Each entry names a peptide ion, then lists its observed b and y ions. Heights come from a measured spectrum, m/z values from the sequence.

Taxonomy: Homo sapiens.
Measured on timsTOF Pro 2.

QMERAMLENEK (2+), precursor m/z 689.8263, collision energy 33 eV
1232.5398 = 0.53 "b10"; 1103.4972 = 0.21 "b9"
990.5037 = 0.71 "y8"; 989.4543 = 1.00 "b8"
860.4117 = 0.50 "b7"; 834.4026 = 0.36 "y7"
747.3276 = 0.57 "b6"; 390.1983 = 0.58 "y3"
389.1489 = 0.96 "b3"

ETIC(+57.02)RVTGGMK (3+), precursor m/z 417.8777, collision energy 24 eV
974.4724 = 0.35 "b9"; 908.4441 = 0.03 "y8"
592.3123 = 0.18 "y6"; 561.7916 = 0.29 "y10++"
511.2677 = 0.45 "y9++"; 493.2439 = 0.07 "y5"
454.7257 = 1.00 "y8++"; 392.1962 = 0.31 "y4"
380.1945 = 0.28 "b6++"; 374.7104 = 0.40 "y7++"
278.1533 = 0.28 "y2"

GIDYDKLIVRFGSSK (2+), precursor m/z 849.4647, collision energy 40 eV
1249.7263 = 0.20 "y11"; 1134.6993 = 0.53 "y10"
1017.5615 = 0.52 "b9"; 1006.6044 = 0.30 "y9"
918.4931 = 0.22 "b8"; 893.5203 = 0.45 "y8"
805.4091 = 0.54 "b7"; 780.4363 = 0.51 "y7"
692.3250 = 0.38 "b6"; 681.3679 = 0.59 "y6"
564.2300 = 1.00 "b5"; 525.2667 = 0.13 "y5"